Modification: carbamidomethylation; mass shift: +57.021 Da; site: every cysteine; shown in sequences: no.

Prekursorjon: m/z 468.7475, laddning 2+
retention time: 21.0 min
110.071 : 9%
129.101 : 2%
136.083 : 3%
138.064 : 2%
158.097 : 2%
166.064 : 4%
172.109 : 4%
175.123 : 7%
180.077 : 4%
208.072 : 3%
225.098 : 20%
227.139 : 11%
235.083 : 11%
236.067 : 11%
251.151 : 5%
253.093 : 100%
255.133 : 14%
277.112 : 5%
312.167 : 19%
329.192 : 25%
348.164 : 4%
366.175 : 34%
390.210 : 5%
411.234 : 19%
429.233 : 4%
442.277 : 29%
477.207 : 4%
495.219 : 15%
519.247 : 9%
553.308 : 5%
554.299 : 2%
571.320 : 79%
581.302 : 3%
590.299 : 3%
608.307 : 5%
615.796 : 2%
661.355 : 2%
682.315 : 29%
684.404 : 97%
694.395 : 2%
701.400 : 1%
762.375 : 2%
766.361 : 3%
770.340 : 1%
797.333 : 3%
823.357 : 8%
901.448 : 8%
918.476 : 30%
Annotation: 329.192 y3, 442.277 y4, 571.320 y5, 684.404 y6, 411.234 y7 2+, 253.093 b2, 366.175 b3, 495.219 b4, 608.307 b5, 762.375 b7, 312.167 y3-NH3, 553.308 y5-H2O, 235.083 b2-H2O, 348.164 b3-H2O, 477.207 b4-H2O, 590.299 b5-H2O, 225.098 a2, 251.151 internal-HL, 110.071 Imm-H
Rank 1: DHLELPGR [99%]
Molecular formula: C40H65N13O13 | Precursor error: -2.2 ppm | Backbone bonds with an ion: 6 of 7 | Source protein: Probable beta-D-xylosidase 7 (LOC101497926, A0A1S2Z2G9) | Protein positions: 514-521 | Protein's organism: Cicer arietinum | Measured neutral mass: 935.480 Da | Residues the ladder does not order: P6-G7

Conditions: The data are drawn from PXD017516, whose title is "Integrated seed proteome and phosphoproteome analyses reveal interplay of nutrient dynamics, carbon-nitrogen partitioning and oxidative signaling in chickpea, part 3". Source species: Cicer arietinum. Phosphoproteome study of chickpea seeds across three sequential developmental phases (nutrient synthesis, accumulation and utilization), spanning the photoheterotrophic developing seed to mature and germinating seeds. TiO2-enriched phosphopeptides from each phase were analysed in triplicate. Digestion protease: trypsin. Measured on TripleTOF 6600.